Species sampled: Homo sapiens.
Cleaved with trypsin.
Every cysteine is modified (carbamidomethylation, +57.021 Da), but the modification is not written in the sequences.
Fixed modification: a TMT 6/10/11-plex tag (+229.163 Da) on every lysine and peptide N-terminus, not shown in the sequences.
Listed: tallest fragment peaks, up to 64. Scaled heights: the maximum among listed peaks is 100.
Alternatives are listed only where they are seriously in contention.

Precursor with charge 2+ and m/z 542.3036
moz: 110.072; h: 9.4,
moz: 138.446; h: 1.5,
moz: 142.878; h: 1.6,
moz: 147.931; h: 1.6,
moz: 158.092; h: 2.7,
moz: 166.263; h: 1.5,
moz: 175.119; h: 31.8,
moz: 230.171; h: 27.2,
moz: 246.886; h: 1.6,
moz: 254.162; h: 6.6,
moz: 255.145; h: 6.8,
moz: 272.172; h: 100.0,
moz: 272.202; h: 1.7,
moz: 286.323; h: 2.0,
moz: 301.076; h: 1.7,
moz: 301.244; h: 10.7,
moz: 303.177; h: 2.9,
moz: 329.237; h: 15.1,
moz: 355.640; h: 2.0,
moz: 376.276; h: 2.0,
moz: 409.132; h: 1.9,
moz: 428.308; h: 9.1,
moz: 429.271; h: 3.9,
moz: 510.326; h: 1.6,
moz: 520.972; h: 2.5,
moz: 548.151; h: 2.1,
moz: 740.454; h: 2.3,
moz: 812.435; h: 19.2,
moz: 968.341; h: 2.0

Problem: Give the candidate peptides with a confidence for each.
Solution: VVDPGDPR (95%)

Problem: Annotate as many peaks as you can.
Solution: 175.119 = y1, 272.172 = y2, 329.237 = b1, 428.308 = b2, 812.435 = b6, 158.092 = y1-NH3, 254.162 = y2-H2O, 255.145 = y2-NH3, 301.244 = a1, 230.171 = whole tag

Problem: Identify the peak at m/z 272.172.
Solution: That peak, m/z 272.172, is y2: the last 2 residues (PR), charge 1+.

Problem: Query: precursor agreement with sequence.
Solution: That is an error of +0.3 ppm, since the calculated m/z is 542.3034.

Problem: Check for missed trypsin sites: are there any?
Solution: Missed cleavages: none.

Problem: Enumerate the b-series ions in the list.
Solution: b1, b2 and b6.